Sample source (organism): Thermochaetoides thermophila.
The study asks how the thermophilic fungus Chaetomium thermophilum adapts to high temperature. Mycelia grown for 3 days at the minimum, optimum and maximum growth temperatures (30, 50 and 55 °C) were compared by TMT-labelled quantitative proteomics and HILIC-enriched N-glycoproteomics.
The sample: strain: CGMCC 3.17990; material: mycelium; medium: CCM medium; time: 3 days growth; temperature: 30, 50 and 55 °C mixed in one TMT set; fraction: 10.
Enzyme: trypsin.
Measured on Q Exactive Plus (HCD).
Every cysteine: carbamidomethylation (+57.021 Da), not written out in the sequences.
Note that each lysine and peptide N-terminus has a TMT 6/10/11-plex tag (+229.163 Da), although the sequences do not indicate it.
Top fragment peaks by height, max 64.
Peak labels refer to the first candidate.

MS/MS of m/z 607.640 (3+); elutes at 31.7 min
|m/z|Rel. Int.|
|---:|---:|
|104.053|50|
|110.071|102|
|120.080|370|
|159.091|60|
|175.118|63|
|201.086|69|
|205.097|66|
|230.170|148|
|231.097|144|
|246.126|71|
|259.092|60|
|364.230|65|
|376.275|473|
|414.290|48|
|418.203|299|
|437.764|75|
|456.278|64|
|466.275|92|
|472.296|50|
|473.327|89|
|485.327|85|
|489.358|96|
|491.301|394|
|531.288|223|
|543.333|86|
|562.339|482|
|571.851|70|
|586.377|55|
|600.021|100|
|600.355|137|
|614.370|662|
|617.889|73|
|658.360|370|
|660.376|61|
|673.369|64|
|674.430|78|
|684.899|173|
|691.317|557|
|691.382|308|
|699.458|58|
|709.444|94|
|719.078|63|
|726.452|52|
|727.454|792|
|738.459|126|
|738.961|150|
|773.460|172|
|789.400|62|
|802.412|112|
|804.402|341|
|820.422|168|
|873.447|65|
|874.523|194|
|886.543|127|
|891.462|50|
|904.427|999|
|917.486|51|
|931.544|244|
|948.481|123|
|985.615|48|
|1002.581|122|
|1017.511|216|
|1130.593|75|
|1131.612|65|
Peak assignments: b6 at 904.427; y6 at 691.317; b4 at 658.360; y7 at 804.402; y4 at 418.203; y5 at 531.288; b7 at 1017.511; cleaved tag at 230.170; b3 at 543.333; b8 at 1130.593; y1 at 175.118; b5 at 789.400; y8 at 917.486; immonium M at 104.053; b2 at 472.296
What it could be:
* ELADMDILCIGGER (very strong)
Modified residues: only the fixed ones
Chemical formula: C73[13C]4H130N19[15N]O26S2
Share of listed intensity explained: 32%
Cleavages seen: 10 of 13
Looks chimeric with: ALAEIFGAEEADK (3+), giving y1 at 376.275; b2 at 414.290; b3 at 485.327; y2 at 491.301; y3 at 562.339; b4 at 614.370; y4 at 691.382; b5 at 727.454; y5 at 820.422; b6 at 874.523; y6 at 891.462; b7 at 931.544; y7 at 948.481; b8 at 1002.581